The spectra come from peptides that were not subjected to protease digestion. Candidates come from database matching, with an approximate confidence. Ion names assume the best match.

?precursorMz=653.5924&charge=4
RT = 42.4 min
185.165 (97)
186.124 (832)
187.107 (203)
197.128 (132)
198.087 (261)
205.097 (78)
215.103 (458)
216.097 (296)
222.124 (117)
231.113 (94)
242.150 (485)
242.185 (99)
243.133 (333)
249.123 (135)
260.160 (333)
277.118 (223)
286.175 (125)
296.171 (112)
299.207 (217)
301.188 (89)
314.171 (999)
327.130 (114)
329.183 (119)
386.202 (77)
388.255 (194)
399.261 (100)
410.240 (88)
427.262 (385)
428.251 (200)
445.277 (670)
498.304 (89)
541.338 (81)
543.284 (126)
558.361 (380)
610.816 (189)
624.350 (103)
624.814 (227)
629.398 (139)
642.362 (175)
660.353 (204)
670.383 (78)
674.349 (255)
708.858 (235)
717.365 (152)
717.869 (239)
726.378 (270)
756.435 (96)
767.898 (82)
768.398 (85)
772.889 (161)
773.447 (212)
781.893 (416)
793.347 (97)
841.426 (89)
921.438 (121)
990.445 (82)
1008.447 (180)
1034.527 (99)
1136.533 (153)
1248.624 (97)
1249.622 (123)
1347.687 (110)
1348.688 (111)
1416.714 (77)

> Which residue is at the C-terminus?
Leucine or isoleucine, L/I.

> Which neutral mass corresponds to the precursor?
The neutral mass is 2610.340 Da, from (m/z − 1.00728) × 4.

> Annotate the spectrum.
int(GK)	186.124
a2	187.107
int(SQ-H2O)	198.087
b2	215.103
int(SQ)	216.097
y2-H2O	242.150
int(LK)	242.185
y2-NH3	243.133
int(FE-CO)	249.123
y2	260.160
int(FE)	277.118
a3	286.175
int(LGK)	299.207
b3	314.171
int(GSAL)	329.183
y3	388.255
y4-NH3	428.251
y4	445.277
y5-NH3	541.338
b10^2	543.284
y5	558.361
b11^2	624.814
y6	629.398
b6	670.383
b12^2	674.349
b13-H2O^2	708.858
b13^2	717.869
b14-H2O^2	772.889
y8	773.447
b14^2	781.893
b11	1248.624
b11 isotope	1249.622
b12	1347.687
b12 isotope	1348.688
b13-H2O	1416.714

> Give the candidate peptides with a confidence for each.
VDVLKDSGRDYVSQFEGSALGKQL
Reliability: very strong, 99%